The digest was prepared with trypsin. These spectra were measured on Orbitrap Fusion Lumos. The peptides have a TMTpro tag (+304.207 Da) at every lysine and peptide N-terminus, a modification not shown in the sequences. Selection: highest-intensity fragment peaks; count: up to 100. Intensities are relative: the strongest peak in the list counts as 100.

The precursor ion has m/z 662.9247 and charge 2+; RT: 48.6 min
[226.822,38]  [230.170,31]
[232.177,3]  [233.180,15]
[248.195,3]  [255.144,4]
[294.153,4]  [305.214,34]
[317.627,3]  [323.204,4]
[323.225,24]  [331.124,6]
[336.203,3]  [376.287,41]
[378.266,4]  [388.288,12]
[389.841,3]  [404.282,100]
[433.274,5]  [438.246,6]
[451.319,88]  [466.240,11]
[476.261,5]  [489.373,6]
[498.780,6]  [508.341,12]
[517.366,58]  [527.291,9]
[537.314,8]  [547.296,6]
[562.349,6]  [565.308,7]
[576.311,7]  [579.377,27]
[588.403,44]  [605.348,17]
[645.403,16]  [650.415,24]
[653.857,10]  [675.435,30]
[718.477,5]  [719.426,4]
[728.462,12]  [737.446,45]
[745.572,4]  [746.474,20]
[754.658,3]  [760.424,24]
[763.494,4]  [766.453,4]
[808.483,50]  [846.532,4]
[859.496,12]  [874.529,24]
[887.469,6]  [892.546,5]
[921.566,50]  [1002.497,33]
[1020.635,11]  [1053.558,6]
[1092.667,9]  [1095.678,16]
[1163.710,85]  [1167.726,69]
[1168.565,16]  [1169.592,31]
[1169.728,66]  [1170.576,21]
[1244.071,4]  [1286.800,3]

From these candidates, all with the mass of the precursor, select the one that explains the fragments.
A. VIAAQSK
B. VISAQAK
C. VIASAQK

C
Number of matched b and y ions: 8 for A, 8 for B and 12 for C.

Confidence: secure
Annotated peaks: 451.319 -> y1; 579.377 -> y2; 650.415 -> y3; 737.446 -> y4; 808.483 -> y5; 921.566 -> y6; 404.282 -> b1; 517.366 -> b2; 588.403 -> b3; 675.435 -> b4; 746.474 -> b5; 874.529 -> b6; 562.349 -> y2-NH3; 728.462 -> b5-H2O; 376.287 -> a1; 489.373 -> a2; 718.477 -> a5; 846.532 -> a6; 305.214 -> tag ion